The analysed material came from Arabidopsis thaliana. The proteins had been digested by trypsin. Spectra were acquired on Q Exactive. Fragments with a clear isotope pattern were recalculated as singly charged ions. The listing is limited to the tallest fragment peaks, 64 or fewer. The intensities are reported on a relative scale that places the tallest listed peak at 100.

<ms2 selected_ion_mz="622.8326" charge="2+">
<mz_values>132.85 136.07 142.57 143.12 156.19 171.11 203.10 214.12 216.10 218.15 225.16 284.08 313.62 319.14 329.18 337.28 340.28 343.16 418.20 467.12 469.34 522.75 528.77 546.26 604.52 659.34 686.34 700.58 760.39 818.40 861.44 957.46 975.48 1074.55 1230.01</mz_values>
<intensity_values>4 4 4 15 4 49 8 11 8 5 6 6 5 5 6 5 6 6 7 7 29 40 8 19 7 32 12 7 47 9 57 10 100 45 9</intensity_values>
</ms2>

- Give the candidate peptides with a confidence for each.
  VAVNTTIQNER (99%)

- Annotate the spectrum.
  975.48 [y8]; 861.44 [y7]; 171.11 [b2]; 760.39 [y6]; 1074.55 [y9]; 659.34 [y5]; 546.26 [y4]; 143.12 [a2]; 214.12 [VN internal]; 957.46 [y8-H2O]; 216.10 [NT internal]; 528.77 [y9-H2O(2+)]; 203.10 [TT internal]; 418.20 [y3]

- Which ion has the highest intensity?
  That peak, m/z 975.48, is y8: the last 8 residues (NTTIQNER), charge 1+.

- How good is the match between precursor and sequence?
  m/z calculated: 622.8333. Resulting error: -1.1 ppm.

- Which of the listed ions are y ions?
  y3, y4, y5, y6, y7, y8 and y9.